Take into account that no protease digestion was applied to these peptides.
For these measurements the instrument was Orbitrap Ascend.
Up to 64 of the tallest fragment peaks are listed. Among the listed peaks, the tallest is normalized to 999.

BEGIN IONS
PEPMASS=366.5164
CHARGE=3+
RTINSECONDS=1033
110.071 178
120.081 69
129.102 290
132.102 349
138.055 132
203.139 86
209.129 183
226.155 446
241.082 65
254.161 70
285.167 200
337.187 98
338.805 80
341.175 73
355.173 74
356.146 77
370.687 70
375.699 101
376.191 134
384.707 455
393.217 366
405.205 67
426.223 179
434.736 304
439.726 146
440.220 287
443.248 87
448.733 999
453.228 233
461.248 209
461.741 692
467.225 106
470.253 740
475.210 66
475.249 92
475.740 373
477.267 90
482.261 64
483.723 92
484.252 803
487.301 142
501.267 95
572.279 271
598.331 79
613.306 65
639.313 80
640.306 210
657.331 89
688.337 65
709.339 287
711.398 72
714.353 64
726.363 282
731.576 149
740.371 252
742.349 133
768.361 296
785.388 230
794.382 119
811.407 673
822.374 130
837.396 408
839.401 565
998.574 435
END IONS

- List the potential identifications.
  RQATDHQEL 99%

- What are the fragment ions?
  110.071 [immonium H] | 132.102 [y1+] | 285.167 [b2+] | 355.173 [b6++] | 475.210 [b8-NH3++] | 483.723 [b8++] | 572.279 [b5+] | 709.339 [b6+] | 837.396 [b7+]

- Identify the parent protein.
  Mitotic interactor and substrate of PLK1 (MISP, Q8IVT2), residues 314 to 322.

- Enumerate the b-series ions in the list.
  b2, b5, b6, b7 and b8.

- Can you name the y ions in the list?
  y1.